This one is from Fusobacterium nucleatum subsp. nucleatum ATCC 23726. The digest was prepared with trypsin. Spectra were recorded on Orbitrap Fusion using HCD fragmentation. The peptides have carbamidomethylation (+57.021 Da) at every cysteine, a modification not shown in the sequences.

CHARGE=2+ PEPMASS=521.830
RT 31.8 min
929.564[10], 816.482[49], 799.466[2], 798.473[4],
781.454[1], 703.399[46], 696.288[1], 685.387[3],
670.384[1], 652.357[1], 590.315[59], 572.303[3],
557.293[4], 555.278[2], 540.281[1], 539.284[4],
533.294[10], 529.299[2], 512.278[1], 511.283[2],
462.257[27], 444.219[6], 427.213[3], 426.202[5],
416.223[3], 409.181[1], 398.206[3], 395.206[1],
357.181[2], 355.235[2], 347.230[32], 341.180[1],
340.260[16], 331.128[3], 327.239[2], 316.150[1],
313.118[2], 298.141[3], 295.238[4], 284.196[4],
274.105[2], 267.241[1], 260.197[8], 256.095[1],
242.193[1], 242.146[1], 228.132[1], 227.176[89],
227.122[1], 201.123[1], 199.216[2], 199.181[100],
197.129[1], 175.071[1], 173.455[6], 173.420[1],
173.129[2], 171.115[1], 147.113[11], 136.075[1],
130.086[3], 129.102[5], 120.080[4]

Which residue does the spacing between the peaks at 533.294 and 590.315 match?
Taking the difference yields 57.021, in agreement with glycine (G), residue mass 57.021.

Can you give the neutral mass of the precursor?
It comes to 1041.645 Da, via (m/z − 1.00728) × 2.

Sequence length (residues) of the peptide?
Residue count: 10.

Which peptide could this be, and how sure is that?
ILLLGAN[+0.9840]SIK (prob. 0.99)

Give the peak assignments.
129.102: y1-H2O; 130.086: y1-NH3; 147.113: y1; 171.115: internal LG; 173.129: internal SI-CO; 199.181: a2; 201.123: internal SI; 227.176: b2; 256.095: internal AN[+0.9840]S-H2O; 260.197: y2; 274.105: internal AN[+0.9840]S; 284.196: internal LLG; 298.141: internal N[+0.9840]SI-H2O; 316.150: internal N[+0.9840]SI; 340.260: b3; 347.230: y3; 355.235: internal LLGA; 462.257: y4; 533.294: y5; 572.303: y6-H2O; 590.315: y6; 685.387: y7-H2O; 703.399: y7; 798.473: y8-H2O; 816.482: y8; 929.564: y9

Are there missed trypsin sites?
None were missed.

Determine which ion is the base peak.
m/z 199.181 corresponds to a2, i.e. the first 2 residues (IL), charge 1+, minus CO.